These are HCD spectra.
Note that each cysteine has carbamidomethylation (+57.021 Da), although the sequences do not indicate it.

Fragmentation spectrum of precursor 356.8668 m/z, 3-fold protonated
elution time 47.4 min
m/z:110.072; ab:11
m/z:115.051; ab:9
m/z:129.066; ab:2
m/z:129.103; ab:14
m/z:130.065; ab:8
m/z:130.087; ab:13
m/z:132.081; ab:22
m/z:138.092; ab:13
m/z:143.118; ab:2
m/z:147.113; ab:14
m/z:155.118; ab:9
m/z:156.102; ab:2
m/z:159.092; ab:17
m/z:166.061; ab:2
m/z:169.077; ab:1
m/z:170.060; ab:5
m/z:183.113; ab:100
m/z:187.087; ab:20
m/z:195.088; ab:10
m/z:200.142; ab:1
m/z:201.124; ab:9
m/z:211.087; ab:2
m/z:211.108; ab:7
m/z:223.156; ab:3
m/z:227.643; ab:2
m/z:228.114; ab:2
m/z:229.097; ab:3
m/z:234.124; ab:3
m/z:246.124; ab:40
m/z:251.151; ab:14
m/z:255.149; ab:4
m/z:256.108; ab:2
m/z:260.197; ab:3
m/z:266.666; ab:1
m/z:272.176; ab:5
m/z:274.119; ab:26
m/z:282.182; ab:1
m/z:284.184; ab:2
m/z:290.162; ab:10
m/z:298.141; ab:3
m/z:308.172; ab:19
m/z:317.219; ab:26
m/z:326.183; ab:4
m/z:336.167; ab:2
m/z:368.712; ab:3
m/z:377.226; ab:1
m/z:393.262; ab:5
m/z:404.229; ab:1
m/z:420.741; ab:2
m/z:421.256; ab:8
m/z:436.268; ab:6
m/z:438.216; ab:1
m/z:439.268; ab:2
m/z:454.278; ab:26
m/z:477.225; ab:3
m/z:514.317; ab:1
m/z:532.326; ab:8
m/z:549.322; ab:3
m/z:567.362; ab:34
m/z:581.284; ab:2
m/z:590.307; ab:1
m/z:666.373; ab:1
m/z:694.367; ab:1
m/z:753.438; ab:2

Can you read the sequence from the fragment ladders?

From precursor m/z 356.8668 and charge 3+, the neutral mass comes to 1067.579 Da.

Stepping through the y ions from the C-terminus, beginning from water plus a proton (19.018):
y1 147.113: +128.095 = K
y2 260.197: +113.084 = L/I
y3 317.219: +57.022 = G
y4 454.278: +137.059 = H
y5 567.362: +113.084 = L/I
y6 753.438: +186.076 = W
Last y -> MH+ (whole peptide): 315.15 = a gap, not read here

Partial sequence: <315.15>WLHGLK. L stands for leucine or isoleucine, which have the same mass.

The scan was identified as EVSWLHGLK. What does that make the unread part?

The gap of 315.15 is EVS, calculated 315.143.
Whole peptide: calculated 1067.576 Da, measured 1067.579.

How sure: 0.99
Annotation: 110.072 = imm(H), 129.103 = y1-H2O, 130.087 = y1-NH3, 147.113 = y1, 159.092 = imm(W), 201.124 = a2, 211.108 = b2-H2O, 227.643 = y4++, 260.197 = y2, 284.184 = y5++, 298.141 = b3-H2O, 308.172 = internal LHG, 317.219 = y3, 368.712 = y6-NH3++, 377.226 = y6++, 420.741 = y7++, 421.256 = internal LHGL, 436.268 = y4-H2O, 454.278 = y4, 567.362 = y5, 753.438 = y6